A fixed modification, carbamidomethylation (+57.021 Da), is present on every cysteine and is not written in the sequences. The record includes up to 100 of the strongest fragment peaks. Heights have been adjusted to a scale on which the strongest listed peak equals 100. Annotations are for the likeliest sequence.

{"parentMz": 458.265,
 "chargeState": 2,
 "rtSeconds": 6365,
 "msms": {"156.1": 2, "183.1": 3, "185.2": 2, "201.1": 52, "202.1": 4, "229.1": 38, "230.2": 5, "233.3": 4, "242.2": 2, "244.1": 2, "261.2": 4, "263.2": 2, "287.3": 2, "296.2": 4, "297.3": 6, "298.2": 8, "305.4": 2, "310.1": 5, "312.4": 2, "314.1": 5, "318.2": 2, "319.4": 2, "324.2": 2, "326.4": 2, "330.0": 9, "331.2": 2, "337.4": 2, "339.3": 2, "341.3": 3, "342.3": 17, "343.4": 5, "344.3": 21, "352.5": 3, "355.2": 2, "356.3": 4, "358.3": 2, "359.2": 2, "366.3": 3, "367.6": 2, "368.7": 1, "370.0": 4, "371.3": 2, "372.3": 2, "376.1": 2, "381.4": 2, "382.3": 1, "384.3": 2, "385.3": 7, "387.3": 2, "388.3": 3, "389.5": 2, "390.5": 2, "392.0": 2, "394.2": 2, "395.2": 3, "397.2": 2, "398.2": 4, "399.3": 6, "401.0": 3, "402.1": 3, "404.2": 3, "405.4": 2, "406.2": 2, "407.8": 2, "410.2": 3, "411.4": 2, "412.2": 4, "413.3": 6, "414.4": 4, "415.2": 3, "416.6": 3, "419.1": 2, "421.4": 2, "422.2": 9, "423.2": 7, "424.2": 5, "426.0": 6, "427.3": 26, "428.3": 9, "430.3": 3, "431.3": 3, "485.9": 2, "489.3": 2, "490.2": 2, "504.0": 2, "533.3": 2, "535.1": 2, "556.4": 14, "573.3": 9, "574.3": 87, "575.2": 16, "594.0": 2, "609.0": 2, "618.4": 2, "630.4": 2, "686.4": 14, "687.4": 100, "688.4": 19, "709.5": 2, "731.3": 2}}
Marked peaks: {"y1": 185.2, "y2": 298.2, "y3": 427.3, "y4": 574.3, "y5": 687.4, "y5++": 344.3, "b2": 229.1, "b3": 342.3, "b4": 489.3, "y4-H2O": 556.4, "a2": 201.1, "y3 M+1": 428.3, "y4 M+1": 575.2, "y5 M+1": 688.4}
Peptide call: DIIFELR(+10.01) 0.85; or DLLFEIR(+10.01) 0.10
These differ only by I and L, which have the same mass.
Formula: C36[13C]6H68N6[15N]4O12; Calculated monoisotopic mass: 914.5101 Da; Backbone bonds with an ion: 5 of 6; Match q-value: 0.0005

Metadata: The sample derives from Homo sapiens. Conditions of this sample: strain: RPE-1; material: cell lysate; extract: GFP nanotrap immunoprecipitation; silac channels: GFP (light), GFP-SNX3 (medium), GFP-SNX12 (heavy). Protease for the digest: trypsin. The spectra come from LTQ Orbitrap Velos, and fragmentation was by CID. Expect fragment mass errors of up to 0.5 m/z.